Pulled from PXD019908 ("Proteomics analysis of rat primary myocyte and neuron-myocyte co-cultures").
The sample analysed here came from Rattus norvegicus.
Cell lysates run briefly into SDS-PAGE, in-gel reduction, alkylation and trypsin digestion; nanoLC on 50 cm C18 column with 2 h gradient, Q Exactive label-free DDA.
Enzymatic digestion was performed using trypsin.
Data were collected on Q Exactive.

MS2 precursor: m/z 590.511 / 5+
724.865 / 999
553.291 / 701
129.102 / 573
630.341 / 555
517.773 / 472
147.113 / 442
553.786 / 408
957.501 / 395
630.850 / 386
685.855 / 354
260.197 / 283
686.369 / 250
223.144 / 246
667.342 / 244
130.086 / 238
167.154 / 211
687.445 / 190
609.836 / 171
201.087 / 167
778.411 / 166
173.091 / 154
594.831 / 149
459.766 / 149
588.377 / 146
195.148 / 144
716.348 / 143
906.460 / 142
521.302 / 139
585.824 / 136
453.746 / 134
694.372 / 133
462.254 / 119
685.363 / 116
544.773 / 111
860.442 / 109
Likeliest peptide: KALQEAHQQALDDLQAEEDKVNTLIK [99%]
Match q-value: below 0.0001
Order not fixed by the main ion series: K1-H7, E17-K20, N22-L24
Peak identities: 129.10 y1-H2O; 130.09 y1-NH3; 147.11 y1; 173.09 int EA-CO; 201.09 int EA; 260.20 y2; 453.75 b8++; 517.77 b9++; 521.30 y9-H2O++; 544.77 b10-NH3++; 553.29 b10++; 585.82 y10-H2O++; 588.38 y5; 594.83 y10++; 609.84 b11++; 630.34 y11++; 667.34 b12++; 685.36 y12-H2O++; 685.86 y12-NH3++; 687.45 y6; 694.37 y12++; 716.35 b13-NH3++; 724.87 b13++; 778.41 b7